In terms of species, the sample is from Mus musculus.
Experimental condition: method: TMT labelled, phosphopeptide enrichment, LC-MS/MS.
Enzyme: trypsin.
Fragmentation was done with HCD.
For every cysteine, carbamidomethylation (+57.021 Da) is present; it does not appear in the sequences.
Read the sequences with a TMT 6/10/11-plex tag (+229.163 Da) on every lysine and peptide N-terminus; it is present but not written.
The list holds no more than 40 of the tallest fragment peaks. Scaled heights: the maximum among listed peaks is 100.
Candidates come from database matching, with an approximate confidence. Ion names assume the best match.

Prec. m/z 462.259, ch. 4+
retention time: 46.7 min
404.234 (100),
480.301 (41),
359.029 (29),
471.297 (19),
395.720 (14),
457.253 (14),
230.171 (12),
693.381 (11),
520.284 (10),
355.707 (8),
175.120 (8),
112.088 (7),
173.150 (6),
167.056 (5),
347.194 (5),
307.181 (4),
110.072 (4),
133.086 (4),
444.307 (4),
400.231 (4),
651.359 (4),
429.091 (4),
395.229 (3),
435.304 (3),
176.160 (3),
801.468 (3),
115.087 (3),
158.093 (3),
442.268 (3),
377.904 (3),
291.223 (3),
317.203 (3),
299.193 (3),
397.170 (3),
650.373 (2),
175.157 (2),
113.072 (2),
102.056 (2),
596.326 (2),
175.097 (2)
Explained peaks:
* 175.120 = y(1) +R
* 400.231 = y(4) +PAG
* 457.253 = y(5) +G
* 307.181 = y(6)^2+ +R
* 355.707 = y(7)^2+ +P
* 404.234 = y(8)^2+ +P
* 397.170 = b(1) +S(ph)
* 520.284 = b(5)^2+
* 158.093 = y(1)-NH3
* 596.326 = y(6)-NH3
* 693.381 = y(7)-NH3
* 347.194 = y(7)-NH3^2+
* 395.720 = y(8)-NH3^2+
* 471.297 = b(5)-H3PO4^2+
* 112.088 = R-NH3 immonium
* 230.171 = whole tag
Rank 1: S(ph)LKGDPPRGPAGR
Conf.: 0.99
Calculated mass: 1845.0028 Da | Backbone bonds with an ion: 7 of 12 | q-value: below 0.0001 | From protein: Junction-mediating and -regulatory protein (Jmy, Q9QXM1) | Position in protein: 114-126 | Organism: Mus musculus